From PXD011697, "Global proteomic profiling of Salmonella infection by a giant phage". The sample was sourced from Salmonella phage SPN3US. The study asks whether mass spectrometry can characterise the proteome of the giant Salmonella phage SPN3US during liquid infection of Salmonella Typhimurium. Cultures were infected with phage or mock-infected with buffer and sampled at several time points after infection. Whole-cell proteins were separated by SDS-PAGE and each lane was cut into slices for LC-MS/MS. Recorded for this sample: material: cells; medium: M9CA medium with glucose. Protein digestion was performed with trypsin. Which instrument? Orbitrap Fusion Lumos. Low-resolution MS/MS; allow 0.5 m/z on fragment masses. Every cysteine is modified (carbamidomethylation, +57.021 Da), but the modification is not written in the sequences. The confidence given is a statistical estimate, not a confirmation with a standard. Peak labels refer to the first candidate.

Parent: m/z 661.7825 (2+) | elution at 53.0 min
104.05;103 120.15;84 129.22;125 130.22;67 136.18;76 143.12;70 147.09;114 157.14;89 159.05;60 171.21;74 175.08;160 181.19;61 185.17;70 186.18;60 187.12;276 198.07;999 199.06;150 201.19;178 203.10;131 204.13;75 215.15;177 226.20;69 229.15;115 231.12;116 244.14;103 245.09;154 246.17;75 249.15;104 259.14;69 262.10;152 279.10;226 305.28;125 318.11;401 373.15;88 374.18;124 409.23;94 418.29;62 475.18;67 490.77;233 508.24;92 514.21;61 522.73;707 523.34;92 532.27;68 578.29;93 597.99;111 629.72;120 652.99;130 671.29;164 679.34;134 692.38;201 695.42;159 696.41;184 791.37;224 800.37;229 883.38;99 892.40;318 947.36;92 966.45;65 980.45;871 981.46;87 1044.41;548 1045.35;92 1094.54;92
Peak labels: 104.05 (Imm-M), 136.18 (Imm-Y), 157.14 (y1-H2O+), 175.08 (y1+), 244.14 (y2-H2O+), 245.09 (y2-NH3+), 262.10 (y2+), 279.10 (b2+), 409.23 (y3+), 508.24 (y4+), 522.73 (y8++), 652.99 (p-H2O++), 671.29 (y5+), 800.37 (y6+), 947.36 (y7+), 1044.41 (y8+), 1045.35 (y8+ isotope)
Best match: M(ox)MPM(ox)EYVFSR
Estimated probability: 0.70
Alternative assignments: MM(ox)PM(ox)EYVFSR [0.30]
Positional isomers that this scan does not fully resolve.
Measured neutral mass: 1321.550 Da